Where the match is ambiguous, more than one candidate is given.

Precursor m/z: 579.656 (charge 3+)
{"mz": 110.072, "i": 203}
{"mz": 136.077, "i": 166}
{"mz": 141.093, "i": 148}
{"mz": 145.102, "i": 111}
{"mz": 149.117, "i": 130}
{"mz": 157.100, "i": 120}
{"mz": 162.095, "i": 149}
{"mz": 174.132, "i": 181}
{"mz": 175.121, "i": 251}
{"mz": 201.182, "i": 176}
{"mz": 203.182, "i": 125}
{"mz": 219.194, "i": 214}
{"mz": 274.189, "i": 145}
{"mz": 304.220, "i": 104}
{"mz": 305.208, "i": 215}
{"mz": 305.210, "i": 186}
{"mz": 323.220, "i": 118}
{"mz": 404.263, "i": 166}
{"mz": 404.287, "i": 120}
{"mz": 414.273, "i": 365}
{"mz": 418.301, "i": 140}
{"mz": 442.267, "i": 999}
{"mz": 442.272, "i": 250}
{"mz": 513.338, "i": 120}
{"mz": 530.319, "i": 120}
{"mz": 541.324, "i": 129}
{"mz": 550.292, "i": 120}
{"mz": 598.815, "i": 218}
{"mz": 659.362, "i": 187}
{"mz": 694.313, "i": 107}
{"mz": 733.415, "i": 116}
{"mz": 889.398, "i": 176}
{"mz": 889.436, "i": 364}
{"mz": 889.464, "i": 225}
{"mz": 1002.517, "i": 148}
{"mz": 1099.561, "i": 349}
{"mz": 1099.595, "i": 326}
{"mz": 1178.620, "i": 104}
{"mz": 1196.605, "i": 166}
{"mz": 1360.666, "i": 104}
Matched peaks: a1 at 414.27, y7 at 889.44, y9 at 1099.56, y1 at 175.12, b1 at 442.27, y10^2 at 598.82, imm. H at 110.07, b9-18^2 at 659.36, tag ion at 305.21, y10 at 1196.61, y8 at 1002.52, a2 at 513.34, y9^2 at 550.29, y10-18 at 1178.62
Rank 1: [+304.2054]-HVPPLTEEQLNR
Confidence in the match: 0.99
Mods: an iTRAQ 8-plex tag on the N-terminus; Calculated monoisotopic mass: 1735.9524 Da; Share of listed intensity explained: 39%; Bonds covered: 6 of 11; Protein match: FCP1 homology domain-containing protein (CTDSPL2, A0ABI8A991); Position in protein: 263-274; Species: Felis catus

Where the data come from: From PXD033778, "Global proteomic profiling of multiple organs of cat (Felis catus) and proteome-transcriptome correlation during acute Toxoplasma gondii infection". Sampled organism(s): Felis catus. Recorded for this sample: time: 7 days post-infection. Protease: trypsin. Instrument: TripleTOF 5600.